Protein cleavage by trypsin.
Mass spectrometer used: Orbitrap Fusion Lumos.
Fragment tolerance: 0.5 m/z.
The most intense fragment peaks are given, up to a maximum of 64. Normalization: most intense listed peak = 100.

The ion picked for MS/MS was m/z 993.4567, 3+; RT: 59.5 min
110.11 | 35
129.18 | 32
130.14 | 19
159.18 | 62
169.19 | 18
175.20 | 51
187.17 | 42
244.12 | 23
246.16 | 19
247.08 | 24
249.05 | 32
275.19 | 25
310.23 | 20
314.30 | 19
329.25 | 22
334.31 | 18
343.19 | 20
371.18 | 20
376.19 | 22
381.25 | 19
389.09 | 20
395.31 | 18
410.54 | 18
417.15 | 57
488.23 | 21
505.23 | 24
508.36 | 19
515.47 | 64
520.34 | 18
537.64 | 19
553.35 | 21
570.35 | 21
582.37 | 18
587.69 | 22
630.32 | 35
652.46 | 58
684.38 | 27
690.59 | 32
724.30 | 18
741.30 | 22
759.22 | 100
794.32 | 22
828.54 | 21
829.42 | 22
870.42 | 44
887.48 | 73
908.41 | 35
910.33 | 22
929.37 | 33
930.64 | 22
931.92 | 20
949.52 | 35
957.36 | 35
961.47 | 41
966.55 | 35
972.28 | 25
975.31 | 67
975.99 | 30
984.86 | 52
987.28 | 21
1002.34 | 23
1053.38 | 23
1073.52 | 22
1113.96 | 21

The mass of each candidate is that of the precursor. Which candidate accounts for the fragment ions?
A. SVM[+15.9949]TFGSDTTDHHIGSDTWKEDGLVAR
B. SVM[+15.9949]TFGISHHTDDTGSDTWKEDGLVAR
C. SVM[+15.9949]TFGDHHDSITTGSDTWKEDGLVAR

The answer is B. A count of matched b and y ions gives 12 for A, 15 for B and 13 for C.

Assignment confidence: confident
Fragment assignments: 110.11 imm(H), 159.18 imm(W), 175.20 y1+, 187.17 b2+, 246.16 y2+, 334.31 b3+, 417.15 b4-H2O+, 515.47 y5+, 582.37 b5+, 630.32 y6+, 759.22 y7+, 887.48 y8+, 1002.34 y18++, 1073.52 y9+, 1113.96 y20++